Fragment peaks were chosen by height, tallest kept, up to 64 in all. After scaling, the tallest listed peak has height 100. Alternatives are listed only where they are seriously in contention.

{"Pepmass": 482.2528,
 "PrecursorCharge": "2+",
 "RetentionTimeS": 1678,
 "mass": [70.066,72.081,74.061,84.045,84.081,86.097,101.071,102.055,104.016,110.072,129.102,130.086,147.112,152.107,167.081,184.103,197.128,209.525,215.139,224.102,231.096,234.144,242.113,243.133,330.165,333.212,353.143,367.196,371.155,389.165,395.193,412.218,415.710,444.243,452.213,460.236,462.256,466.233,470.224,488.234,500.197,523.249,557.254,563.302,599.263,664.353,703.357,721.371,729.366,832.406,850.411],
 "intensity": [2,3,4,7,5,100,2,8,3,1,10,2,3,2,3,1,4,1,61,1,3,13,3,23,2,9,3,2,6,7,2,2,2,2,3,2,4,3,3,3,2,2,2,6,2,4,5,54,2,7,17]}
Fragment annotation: 147.112 y1 | 234.144 y2 | 333.212 y3 | 462.256 y4 | 563.302 y5 | 664.353 y6 | 721.371 y7 | 850.411 y8 | 243.133 b2 | 129.102 y1-H2O | 130.086 y1-NH3 | 444.243 y4-H2O | 703.357 y7-H2O | 832.406 y8-H2O | 215.139 a2 | 231.096 internal TE | 330.165 internal TEV | 389.165 internal EGTT | 72.081 immonium V | 74.061 immonium T | 84.045 immonium E-H2O | 84.081 immonium K-NH3 | 86.097 immonium L/I | 102.055 immonium E
Best hit: LEGTTEVSK
ID confidence: 0.99
Not ruled out: none close
PTMs: none | Elemental formula: C40H70N10O17 | Precursor mass error: -1.0 ppm | Share of listed intensity explained: 85% | Cleavages seen: 8 of 8 | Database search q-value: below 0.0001 | From protein: Large ribosomal subunit protein bL35 (rpmI, A0A9R0UBB5) | Location: 44-52 | Species: Amycolatopsis mediterranei | Neutral mass: 962.491 Da | Residues whose order the peaks leave open: none

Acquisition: The material is from Amycolatopsis mediterranei S699. Protease: trypsin. Analysis was carried out on Q Exactive.